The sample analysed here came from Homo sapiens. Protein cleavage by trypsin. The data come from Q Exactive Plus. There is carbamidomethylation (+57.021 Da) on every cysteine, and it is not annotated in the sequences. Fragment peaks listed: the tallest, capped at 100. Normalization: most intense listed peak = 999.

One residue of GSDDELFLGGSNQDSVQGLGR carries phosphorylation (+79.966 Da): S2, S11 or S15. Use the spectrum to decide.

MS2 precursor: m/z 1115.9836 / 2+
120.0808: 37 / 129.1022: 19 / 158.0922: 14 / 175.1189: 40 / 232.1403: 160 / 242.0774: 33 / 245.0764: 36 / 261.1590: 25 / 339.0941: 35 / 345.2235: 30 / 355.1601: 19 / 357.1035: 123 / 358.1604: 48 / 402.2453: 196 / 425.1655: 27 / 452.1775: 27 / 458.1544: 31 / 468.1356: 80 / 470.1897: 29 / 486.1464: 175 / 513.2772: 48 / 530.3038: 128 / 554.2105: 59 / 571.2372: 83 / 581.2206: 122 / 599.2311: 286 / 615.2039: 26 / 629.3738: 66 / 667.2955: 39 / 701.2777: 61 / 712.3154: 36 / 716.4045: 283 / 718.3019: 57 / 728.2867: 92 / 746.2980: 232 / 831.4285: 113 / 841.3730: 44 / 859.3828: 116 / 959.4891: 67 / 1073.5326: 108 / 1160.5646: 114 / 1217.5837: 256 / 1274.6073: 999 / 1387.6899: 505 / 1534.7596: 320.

The site of modification is S2; the peptide is GS[Phospho]DDELFLGGSNQDSVQGLGR. For y13 at 1274.6073, y14 at 1387.6899 and y15 at 1534.7596, S2 gives a match and placement on S11 gives none. Evidence: y13 at 1274.6073, y14 at 1387.6899 and y15 at 1534.7596. Fits S2. Does not fit S15.

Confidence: 99%
Annotated peaks: 120.0808 -> immonium F, 158.0922 -> y1-NH3, 175.1189 -> y1, 232.1403 -> y2, 242.0774 -> b3-H3PO4, 245.0764 -> DE internal, 261.1590 -> LF internal, 345.2235 -> y3, 357.1035 -> b4-H3PO4, 358.1604 -> DEL internal, 402.2453 -> y4, 486.1464 -> b5-H3PO4, 513.2772 -> y5-NH3, 530.3038 -> y5, 599.2311 -> b6-H3PO4, 629.3738 -> y6, 716.4045 -> y7, 746.2980 -> b7-H3PO4, 831.4285 -> y8, 859.3828 -> b8-H3PO4, 959.4891 -> y9, 1073.5326 -> y10, 1160.5646 -> y11, 1217.5837 -> y12, 1274.6073 -> y13, 1387.6899 -> y14, 1534.7596 -> y15